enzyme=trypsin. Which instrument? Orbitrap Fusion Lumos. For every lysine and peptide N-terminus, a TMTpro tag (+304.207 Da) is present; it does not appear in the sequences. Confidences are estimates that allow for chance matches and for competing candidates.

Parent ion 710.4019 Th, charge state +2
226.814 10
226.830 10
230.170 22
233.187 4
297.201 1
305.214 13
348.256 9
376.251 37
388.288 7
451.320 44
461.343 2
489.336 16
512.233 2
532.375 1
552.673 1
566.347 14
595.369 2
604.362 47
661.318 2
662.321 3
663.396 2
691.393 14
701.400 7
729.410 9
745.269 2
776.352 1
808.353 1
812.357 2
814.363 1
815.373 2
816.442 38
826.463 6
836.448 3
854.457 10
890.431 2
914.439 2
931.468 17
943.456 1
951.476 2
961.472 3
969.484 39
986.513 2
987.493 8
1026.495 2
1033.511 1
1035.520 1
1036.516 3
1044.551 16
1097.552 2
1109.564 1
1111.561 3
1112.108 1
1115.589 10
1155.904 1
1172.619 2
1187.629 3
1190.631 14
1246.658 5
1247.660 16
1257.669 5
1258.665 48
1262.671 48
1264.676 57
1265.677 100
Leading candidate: ALDSYDK (high)
PTMs: only the fixed ones; Calculated mass: 1418.7902 Da; Explained intensity: 45%; Bonds covered: 6 of 6; Observed mass: 1418.789 Da
Annotation: [(305.214, "tag ion"), (348.256, "a(1)"), (376.251, "b(1)"), (451.320, "y(1)"), (461.343, "a(2)"), (489.336, "b(2)"), (566.347, "y(2)"), (604.362, "b(3)"), (663.396, "a(4)"), (691.393, "b(4)"), (701.400, "prec-18^2+"), (729.410, "y(3)"), (816.442, "y(4)"), (826.463, "a(5)"), (836.448, "b(5)-18"), (854.457, "b(5)"), (914.439, "y(5)-17"), (931.468, "y(5)"), (951.476, "b(6)-18"), (969.484, "b(6)"), (1044.551, "y(6)")]